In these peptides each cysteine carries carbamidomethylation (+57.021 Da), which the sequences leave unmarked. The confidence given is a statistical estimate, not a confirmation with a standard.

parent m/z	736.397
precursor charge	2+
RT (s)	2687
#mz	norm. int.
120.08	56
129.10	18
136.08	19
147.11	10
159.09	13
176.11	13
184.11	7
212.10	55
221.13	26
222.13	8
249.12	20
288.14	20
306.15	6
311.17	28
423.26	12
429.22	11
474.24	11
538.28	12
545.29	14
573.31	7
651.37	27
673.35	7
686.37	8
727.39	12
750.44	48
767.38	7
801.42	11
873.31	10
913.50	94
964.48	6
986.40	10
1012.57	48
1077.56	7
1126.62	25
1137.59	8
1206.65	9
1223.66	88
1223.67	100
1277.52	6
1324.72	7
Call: FTPNVYVLDYLK
Est. probability: 99%
Modified residues: none
Backbone bonds with an ion: 10 of 11
Precursor neutral mass: 1470.779 Da
Order not shown by the fragments: Y10-L11
Interpreted peaks:
ion	m/z
imm. F	120.08
y1-H2O	129.10
imm. Y	136.08
y1	147.11
internal-PN	212.10
a2	221.13
b2	249.12
internal-PNV	311.17
y3	423.26
internal-PNVY	474.24
y4	538.28
internal-PNVYV	573.31
y5	651.37
p-H2O++	727.39
y6	750.44
y7	913.50
y8	1012.57
y9	1126.62
y10-NH3	1206.65
y10	1223.67
y11	1324.72

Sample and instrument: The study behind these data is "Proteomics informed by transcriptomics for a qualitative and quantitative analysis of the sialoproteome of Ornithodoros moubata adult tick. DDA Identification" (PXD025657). Material from Ornithodoros moubata was analysed. Recorded for this sample: material: saliva; time: adult. Proteins were subjected to digestion with trypsin. The data come from TripleTOF 6600.